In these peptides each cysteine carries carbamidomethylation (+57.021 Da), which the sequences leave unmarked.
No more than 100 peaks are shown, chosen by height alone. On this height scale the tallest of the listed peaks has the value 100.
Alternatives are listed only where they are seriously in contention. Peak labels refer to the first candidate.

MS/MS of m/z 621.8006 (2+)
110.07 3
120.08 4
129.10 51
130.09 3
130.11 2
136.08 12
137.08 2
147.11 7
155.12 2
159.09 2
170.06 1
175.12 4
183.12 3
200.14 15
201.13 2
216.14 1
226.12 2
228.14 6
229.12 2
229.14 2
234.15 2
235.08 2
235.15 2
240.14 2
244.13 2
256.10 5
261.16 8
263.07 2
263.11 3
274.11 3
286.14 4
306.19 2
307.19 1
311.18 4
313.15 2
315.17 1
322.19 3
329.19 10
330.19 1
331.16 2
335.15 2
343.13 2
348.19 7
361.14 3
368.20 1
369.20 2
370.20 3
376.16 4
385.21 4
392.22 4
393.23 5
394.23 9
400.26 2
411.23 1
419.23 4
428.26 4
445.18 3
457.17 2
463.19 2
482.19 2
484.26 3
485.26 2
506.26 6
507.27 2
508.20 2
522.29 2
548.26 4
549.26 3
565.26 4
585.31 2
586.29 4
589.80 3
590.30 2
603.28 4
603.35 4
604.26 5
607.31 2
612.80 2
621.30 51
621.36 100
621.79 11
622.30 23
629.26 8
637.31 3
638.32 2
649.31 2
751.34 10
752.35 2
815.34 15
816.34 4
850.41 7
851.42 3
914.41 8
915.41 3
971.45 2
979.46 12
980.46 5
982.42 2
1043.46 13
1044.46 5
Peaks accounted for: 175.12 = y1 | 335.15 = y2 | 482.19 = y3 | 629.26 = y4 | 815.34 = y5 | 914.41 = y6 | 1043.46 = y7 | 200.14 = b2 | 329.19 = b3 | 428.26 = b4 | 565.26 = y4-CH4SO | 751.34 = y5-CH4SO | 850.41 = y6-CH4SO | 979.46 = y7-CH4SO | 183.12 = b2-NH3 | 311.18 = b3-H2O | 411.23 = b4-NH3 | 400.26 = a4 | 589.80 = parent-CH4SO²⁺ | 120.08 = Imm-F | 159.09 = Imm-W | 590.30 = parent-CH4SO²⁺ 13C | 752.35 = y5-CH4SO 13C | 816.34 = y5 13C | 851.42 = y6-CH4SO 13C | 915.41 = y6 13C | 980.46 = y7-CH4SO 13C | 1044.46 = y7 13C
Sequence: AKEVWFM(ox)CR, 99%
Calculated mass: 1241.5685 Da
Error: +14.6 ppm
Share of listed intensity explained: 26%
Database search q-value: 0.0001
Measured neutral mass: 1241.587 Da
Residues whose order the peaks leave open: A1-K2

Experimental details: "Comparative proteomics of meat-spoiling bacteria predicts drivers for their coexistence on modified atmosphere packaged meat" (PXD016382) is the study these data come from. Sample conditions: material: bacterial cells; medium: meat simulation medium; time: exponential growth phase. Proteolytic enzyme: trypsin. The peptide ions were fragmented by HCD; the mass spectrometer was Q Exactive HF-X.